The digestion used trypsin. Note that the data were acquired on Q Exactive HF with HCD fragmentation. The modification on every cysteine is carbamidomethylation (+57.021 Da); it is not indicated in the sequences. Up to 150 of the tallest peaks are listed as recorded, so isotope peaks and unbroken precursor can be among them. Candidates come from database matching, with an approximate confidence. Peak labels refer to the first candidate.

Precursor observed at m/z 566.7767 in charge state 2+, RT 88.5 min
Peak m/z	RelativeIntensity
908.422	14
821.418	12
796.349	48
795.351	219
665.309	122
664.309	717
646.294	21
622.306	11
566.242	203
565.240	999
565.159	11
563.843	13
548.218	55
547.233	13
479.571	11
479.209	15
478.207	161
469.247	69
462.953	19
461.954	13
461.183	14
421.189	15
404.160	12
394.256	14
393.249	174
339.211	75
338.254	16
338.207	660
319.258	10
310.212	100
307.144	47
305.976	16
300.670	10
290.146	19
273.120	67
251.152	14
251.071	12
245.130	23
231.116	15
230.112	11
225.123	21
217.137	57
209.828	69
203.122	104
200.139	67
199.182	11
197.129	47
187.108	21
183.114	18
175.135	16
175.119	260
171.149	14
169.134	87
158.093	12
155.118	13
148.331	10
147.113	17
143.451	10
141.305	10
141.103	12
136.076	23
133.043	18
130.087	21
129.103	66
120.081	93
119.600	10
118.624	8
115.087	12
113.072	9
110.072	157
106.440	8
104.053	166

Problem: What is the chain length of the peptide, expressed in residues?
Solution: 10 residues long.

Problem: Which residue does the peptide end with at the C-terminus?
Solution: That is arginine (R).

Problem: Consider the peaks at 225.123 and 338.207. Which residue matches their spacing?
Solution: The separation is 113.084, consistent with leucine or isoleucine (L/I) at residue mass 113.084.

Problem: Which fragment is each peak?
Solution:
| m/z | ion |
|---|---|
| 175.119 | y1 +R |
| 290.146 | y2 +D |
| 421.189 | y3 +M |
| 478.207 | y4 +G |
| 664.309 | y6 +VS |
| 795.351 | y7 +M |
| 225.123 | b2 +(pyro)-QL |
| 338.207 | b3 +L |
| 469.247 | b4 +M |
| 158.093 | y1-NH3 |
| 273.120 | y2-NH3 |
| 404.160 | y3-NH3 |
| 461.183 | y4-NH3 |
| 547.233 | y5-H2O |
| 548.218 | y5-NH3 |
| 646.294 | y6-H2O |
| 197.129 | a2 |
| 310.212 | a3 |
| 187.108 | VS internal |
| 203.122 | MV-CO internal |
| 217.137 | LM-CO internal |
| 231.116 | MV internal |
| 245.130 | LM internal |
| 104.053 | imm. M |
| 339.211 | b3 M+1 |
| 479.209 | y4 M+1 |
| 665.309 | y6 M+1 |
| 796.349 | y7 M+1 |

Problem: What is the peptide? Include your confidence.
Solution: (pyro)-QLLMVSGMDR - high